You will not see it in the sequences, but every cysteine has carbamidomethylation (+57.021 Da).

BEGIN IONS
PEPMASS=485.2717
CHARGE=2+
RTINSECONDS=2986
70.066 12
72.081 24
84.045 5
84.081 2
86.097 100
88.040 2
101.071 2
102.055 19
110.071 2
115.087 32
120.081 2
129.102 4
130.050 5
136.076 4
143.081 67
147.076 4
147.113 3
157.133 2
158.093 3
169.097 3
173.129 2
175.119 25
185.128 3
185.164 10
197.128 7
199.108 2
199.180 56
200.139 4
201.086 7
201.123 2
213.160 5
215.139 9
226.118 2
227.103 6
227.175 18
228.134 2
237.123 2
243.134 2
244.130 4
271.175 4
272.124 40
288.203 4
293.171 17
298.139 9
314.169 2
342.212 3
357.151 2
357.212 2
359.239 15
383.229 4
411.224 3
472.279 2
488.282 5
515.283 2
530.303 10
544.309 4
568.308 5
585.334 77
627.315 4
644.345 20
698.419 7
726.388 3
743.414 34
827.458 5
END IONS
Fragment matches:
- 175.12: y1
- 288.20: y2
- 359.24: y3
- 488.28: y4
- 585.33: y5
- 293.17: y5++
- 698.42: y6
- 827.46: y7
- 143.08: b2
- 272.12: b3
- 158.09: y1-NH3
- 271.18: y2-NH3
- 342.21: y3-NH3
- 568.31: y5-NH3
- 115.09: a2
- 244.13: a3
- 157.13: int. AI-CO
- 185.13: int. AI
- 199.11: int. PE-CO
- 201.09: int. AE
- 215.14: int. EI-CO
- 227.10: int. PE
- 243.13: int. EI
- 298.14: int. PEA
- 314.17: int. AEI
- 411.22: int. AEIP
- 70.07: imm P
- 84.05: imm E-H2O
- 86.10: imm L/I
- 102.06: imm E
Assignment: AAEIPEAIR
P(correct): 99%
Next best: none
Mods: none
Molecular formula: C42H72N12O14
Backbone bonds with an ion: 7 of 8
Residues the ladder does not order: none

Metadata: Recorded for this sample: organism: human gut metagenome; material: feces. Cleavage enzyme: trypsin. The instrument used was Q Exactive HF.